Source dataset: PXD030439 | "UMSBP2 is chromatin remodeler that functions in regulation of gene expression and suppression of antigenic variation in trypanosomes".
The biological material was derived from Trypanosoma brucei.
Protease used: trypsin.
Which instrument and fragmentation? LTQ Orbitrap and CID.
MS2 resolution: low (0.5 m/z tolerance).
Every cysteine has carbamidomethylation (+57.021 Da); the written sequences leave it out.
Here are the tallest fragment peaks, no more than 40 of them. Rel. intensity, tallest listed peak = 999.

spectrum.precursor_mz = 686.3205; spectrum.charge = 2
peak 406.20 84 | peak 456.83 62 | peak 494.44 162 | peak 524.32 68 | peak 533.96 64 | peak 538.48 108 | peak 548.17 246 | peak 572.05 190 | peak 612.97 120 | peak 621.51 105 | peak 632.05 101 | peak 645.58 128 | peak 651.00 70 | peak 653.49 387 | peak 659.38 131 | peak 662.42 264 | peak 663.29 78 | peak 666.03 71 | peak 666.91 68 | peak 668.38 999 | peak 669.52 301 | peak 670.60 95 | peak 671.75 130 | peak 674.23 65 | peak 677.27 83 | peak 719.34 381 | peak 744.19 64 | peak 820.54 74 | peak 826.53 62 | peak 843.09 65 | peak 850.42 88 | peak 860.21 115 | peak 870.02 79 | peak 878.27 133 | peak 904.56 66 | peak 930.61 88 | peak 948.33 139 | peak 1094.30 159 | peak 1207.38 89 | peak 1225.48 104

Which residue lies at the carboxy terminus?
Residue: lysine (K).

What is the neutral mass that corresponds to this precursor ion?
1370.626 Da. Working: subtract the proton mass 1.00728 from the m/z, then multiply by 2.

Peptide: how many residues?
A total of 12 residues.

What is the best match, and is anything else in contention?
(+42.01)-SFM(+15.99)QTGPASM(+15.99)LK [high, 99%]

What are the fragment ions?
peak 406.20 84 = b3-H2O | peak 456.83 62 = unassigned | peak 494.44 162 = y4 | peak 524.32 68 = a4 | peak 533.96 64 = unassigned | peak 538.48 108 = unassigned | peak 548.17 246 = y5-NH3 or y10^2+ | peak 572.05 190 = unassigned | peak 612.97 120 = y11-H2O^2+ | peak 621.51 105 = unassigned | peak 632.05 101 = unassigned | peak 645.58 128 = unassigned | peak 651.00 70 = unassigned | peak 653.49 387 = b5 | peak 659.38 131 = unassigned | peak 662.42 264 = y6 | peak 663.29 78 = y6 13C | peak 666.03 71 = unassigned | peak 666.91 68 = unassigned | peak 668.38 999 = unassigned | peak 669.52 301 = unassigned | peak 670.60 95 = unassigned | peak 671.75 130 = unassigned | peak 674.23 65 = unassigned | peak 677.27 83 = prec-H2O^2+ | peak 719.34 381 = y7 | peak 744.19 64 = unassigned | peak 820.54 74 = y8 | peak 826.53 62 = unassigned | peak 843.09 65 = unassigned | peak 850.42 88 = a8 | peak 860.21 115 = b8-H2O | peak 870.02 79 = unassigned | peak 878.27 133 = b8 | peak 904.56 66 = unassigned | peak 930.61 88 = unassigned | peak 948.33 139 = y9 or b9-NH3 | peak 1094.30 159 = b10-H2O | peak 1207.38 89 = b11-H2O | peak 1225.48 104 = b11

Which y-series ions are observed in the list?
y4, y6, y7 and y8.